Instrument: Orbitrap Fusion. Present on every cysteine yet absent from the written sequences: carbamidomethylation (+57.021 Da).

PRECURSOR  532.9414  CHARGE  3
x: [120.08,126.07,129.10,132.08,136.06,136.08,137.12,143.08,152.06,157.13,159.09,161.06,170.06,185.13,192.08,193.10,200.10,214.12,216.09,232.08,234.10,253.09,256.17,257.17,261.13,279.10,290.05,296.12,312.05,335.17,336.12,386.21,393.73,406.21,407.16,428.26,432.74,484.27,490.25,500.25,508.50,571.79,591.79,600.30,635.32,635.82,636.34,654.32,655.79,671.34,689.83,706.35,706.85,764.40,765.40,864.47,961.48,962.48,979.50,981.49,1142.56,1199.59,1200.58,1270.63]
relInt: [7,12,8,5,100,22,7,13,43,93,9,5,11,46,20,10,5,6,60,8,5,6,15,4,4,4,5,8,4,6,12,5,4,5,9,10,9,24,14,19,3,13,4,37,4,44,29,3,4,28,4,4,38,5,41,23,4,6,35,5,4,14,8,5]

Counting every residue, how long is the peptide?
15 residues.

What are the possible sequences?
- ALAAAGYDVEK(+8)NNSR(+10) - 99%

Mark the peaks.
- 386.21: y3 +NSR(+10)
- 500.25: y4 +N
- 765.40: y6 +EK(+8)
- 864.47: y7 +V
- 432.74: y7^2+
- 979.50: y8 +D
- 490.25: y8^2+
- 1142.56: y9 +Y
- 571.79: y9^2+
- 1199.59: y10 +G
- 600.30: y10^2+
- 1270.63: y11 +A
- 635.82: y11^2+
- 671.34: y12^2+ +A
- 185.13: b2 +AL
- 256.17: b3 +A
- 961.48: b10
- 706.85: b14^2+
- 962.48: y8-17
- 591.79: y10-17^2+
- 157.13: a2
- 143.08: internal-AA
- 200.10: internal-AAG
- 214.12: internal-AAA
- 279.10: internal-YD
- 336.12: internal-GYD
- 407.16: internal-AGYD
- 136.08: imm Y
- 257.17: b3 iso1
- 1200.58: y10 iso1